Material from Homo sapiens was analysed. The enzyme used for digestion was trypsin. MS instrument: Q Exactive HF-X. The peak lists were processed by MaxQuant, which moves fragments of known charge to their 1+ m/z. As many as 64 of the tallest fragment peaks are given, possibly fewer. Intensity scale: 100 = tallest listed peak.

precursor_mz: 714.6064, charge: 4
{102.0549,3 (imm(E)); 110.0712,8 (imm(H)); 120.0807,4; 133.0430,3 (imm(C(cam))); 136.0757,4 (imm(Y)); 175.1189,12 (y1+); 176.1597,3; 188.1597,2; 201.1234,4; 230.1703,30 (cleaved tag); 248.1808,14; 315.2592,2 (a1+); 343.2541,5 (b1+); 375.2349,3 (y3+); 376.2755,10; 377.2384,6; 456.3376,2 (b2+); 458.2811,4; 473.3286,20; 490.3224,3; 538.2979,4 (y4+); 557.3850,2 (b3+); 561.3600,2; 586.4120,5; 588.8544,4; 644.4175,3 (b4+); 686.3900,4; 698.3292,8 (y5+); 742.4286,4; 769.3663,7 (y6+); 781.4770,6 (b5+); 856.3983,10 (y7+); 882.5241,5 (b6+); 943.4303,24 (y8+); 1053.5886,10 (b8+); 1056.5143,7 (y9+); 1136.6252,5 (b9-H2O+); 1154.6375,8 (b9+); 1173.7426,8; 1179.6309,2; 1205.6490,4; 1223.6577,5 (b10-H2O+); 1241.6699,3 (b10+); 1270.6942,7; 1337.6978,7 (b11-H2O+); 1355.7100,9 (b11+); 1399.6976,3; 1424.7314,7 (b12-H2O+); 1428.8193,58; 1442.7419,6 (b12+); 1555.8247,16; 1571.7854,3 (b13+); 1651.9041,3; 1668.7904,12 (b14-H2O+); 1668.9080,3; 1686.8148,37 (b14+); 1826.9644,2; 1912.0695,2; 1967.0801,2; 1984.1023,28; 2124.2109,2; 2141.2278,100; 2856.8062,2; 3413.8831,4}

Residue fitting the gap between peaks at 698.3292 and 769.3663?
Gap of 71.0371 observed, consistent with residue mass 71.0371 for alanine (A).

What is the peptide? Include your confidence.
* [+229.1629]-LLTSHTGNTSNSEDILSSAC[+57.0215]YTVR [very high]

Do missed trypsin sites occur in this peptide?
No missed sites.

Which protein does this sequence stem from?
Plakophilin-1 (PKP1, Q13835), residues 643 to 666.